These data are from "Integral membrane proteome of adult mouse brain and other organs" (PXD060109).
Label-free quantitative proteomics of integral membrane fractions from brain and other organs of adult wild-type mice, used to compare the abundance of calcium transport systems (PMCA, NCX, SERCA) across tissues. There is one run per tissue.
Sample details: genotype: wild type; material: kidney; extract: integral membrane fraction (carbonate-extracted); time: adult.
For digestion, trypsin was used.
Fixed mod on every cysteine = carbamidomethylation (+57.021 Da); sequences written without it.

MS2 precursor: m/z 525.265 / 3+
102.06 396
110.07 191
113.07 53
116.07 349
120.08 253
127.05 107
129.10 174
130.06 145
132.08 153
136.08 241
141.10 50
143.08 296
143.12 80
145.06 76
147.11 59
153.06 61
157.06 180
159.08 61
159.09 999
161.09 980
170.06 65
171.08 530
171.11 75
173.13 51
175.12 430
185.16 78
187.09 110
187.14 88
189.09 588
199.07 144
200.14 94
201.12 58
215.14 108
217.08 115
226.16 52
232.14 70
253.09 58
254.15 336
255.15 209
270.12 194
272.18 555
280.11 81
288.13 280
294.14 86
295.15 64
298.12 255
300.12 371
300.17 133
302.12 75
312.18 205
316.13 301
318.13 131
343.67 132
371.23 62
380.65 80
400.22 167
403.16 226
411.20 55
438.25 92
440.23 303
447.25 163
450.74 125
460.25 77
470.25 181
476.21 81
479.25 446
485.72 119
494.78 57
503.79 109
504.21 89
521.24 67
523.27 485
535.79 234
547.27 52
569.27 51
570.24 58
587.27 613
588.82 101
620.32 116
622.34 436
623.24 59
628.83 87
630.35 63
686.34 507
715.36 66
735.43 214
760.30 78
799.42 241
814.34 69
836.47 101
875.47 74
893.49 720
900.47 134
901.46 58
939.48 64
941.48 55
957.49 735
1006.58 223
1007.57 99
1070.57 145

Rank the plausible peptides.
TSEWIGTLVM[+15.9949]QHR
Certainty: almost certain, 99%
Other contenders: none found

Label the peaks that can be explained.
175.12 (y_1) | 312.18 (y_2) | 440.23 (y_3) | 587.27 (y_4) | 294.14 (y_4(2+)) | 686.34 (y_5) | 343.67 (y_5(2+)) | 799.42 (y_6) | 400.22 (y_6(2+)) | 900.47 (y_7) | 450.74 (y_7(2+)) | 957.49 (y_8) | 479.25 (y_8(2+)) | 1070.57 (y_9) | 535.79 (y_9(2+)) | 628.83 (y_10(2+)) | 189.09 (b_2) | 318.13 (b_3) | 504.21 (b_4) | 295.15 (y_2-NH3) | 523.27 (y_4-CH4SO) | 570.24 (y_4-NH3) | 622.34 (y_5-CH4SO) | 735.43 (y_6-CH4SO) | 893.49 (y_8-CH4SO) | 939.48 (y_8-H2O) | 470.25 (y_8-H2O(2+)) | 1006.58 (y_9-CH4SO) | 503.79 (y_9-CH4SO(2+)) | 620.32 (y_10-NH3(2+)) | 171.08 (b_2-H2O) | 300.12 (b_3-H2O) | 161.09 (a_2) | 476.21 (a_4) | 143.12 (IG-CO internal) | 159.08 (GT internal) | 171.11 (IG internal) | 187.14 (TL-CO internal) | 199.07 (SE-H2O internal) | 215.14 (TL internal) | 217.08 (SE internal) | 272.18 (WI-CO internal) | 288.13 (EW-CO internal) | 298.12 (EW-H2O internal) | 300.17 (WI internal) | 316.13 (EW internal) | 371.23 (GTLV internal) | 403.16 (SEW internal) | 102.06 (Imm-E) | 110.07 (Imm-H) | 159.09 (Imm-W)